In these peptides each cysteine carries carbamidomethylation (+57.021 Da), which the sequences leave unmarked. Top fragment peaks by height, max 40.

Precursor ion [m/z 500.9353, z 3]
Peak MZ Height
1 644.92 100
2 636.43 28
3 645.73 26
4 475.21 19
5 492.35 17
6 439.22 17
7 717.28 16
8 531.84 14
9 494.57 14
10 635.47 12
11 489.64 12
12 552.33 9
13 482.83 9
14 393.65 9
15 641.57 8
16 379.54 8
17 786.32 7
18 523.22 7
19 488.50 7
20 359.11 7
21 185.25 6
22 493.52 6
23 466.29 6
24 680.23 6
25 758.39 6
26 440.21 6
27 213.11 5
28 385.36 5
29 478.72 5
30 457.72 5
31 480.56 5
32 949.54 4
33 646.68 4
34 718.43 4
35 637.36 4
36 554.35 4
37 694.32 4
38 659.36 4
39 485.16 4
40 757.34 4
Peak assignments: y3 +YTR at 439.22, y4 +I at 552.33, y5 +Q at 680.23, y11++ at 644.92, y12++ +V at 694.32, b2 +LV at 213.11, b9 at 949.54, b9++ at 475.21, b10++ +I at 531.84, b9-H2O++ at 466.29, a2 at 185.25, y3 isotope at 440.21
Likeliest peptide: LVSAHANQQIYTR - probable, 90%
Modifications: none
Calculated monoisotopic mass: 1499.7845 Da
Precursor mass error: -0.3 ppm
Intensity explained: 45%
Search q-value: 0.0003
Protein's organism: Ceratopteris richardii
Observed mass: 1499.784 Da

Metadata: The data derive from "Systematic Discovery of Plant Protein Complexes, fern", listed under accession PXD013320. The sample material stems from Ceratopteris richardii. Recorded for this sample: run type: fraction series; material: frond extract; extract: native extract, size exclusion chromatography. Proteins were digested with trypsin. MS used: Orbitrap Fusion. Fragment tolerance: 0.5 m/z.